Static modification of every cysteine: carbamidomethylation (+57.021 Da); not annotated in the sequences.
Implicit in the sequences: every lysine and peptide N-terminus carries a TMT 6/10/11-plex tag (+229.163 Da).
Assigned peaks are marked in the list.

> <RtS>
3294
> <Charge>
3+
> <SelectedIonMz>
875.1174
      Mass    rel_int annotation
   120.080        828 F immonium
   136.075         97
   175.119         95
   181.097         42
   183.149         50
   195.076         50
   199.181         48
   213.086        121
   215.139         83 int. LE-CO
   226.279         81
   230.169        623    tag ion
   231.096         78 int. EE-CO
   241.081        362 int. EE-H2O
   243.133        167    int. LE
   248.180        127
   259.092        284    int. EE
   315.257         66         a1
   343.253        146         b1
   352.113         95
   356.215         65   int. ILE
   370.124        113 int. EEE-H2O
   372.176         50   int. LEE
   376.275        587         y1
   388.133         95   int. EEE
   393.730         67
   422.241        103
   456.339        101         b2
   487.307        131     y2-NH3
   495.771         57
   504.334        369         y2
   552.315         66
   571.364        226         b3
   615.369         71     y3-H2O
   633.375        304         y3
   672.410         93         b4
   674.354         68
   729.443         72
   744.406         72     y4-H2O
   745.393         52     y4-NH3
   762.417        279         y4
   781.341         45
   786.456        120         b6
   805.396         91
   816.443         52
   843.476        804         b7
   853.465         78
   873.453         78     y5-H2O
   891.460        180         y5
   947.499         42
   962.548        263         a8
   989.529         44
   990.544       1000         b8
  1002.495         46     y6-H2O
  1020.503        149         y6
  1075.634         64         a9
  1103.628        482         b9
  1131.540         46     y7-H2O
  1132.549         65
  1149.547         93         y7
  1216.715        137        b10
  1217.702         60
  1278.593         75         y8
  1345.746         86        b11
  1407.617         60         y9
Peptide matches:
1. IIDTGGGFILEEEEEEEQK (high, 99%)
Elemental formula: C109[13C]8H185N23[15N]2O42
Monoisotopic mass: 2622.3318 Da
Precursor error: -0.5 ppm
Matched intensity: 84%
Protein match: DNA repair protein complementing XP-A cells (XPA, P23025)
Location: 68-86
Organism: Homo sapiens
Neutral mass: 2622.330 Da
Stretches of unproven order: none

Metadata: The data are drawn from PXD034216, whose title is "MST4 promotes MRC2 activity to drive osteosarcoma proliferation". The biological material was derived from Homo sapiens. Sample conditions: strain: SaOS-2; material: osteosarcoma cells; tmt mix: MST4 overexpression and empty vector control, three replicates each. The protein sample was treated with trypsin for digestion. For these measurements the instrument was Orbitrap Fusion and fragmentation was done by HCD.